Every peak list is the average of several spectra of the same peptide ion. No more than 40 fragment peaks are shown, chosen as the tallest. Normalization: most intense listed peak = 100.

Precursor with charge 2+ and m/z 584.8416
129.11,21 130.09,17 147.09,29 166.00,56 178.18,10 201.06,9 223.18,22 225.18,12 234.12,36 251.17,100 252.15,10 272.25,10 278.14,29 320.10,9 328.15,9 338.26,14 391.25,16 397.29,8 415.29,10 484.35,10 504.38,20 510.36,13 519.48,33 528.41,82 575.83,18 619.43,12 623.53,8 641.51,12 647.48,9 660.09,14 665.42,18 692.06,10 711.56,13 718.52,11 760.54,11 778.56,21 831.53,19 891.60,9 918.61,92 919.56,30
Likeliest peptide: IHSLVDLLMK
Certainty: high
Not ruled out: none
Modified residues: none
Formula: C53H93N13O14S
Interpreted peaks: y1-H2O (129.11), y1 (147.09), a2 (223.18), b2 (251.17), y2 (278.14), b3 (338.26), y3 (391.25), y4 (504.38), y9-H2O²⁺ (519.48), y9²⁺ (528.41), precursor-H2O²⁺ (575.83), y5 (619.43), b6-H2O (647.48), b6 (665.42), y6 (718.52), b7-H2O (760.54), b7 (778.56), y7 (831.53), b8 (891.60), y8 (918.61), y8 13C (919.56)

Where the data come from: Organism of origin: Zea mays. Spectra were acquired by HCD fragmentation. Low-resolution MS/MS; allow 0.5 m/z on fragment masses.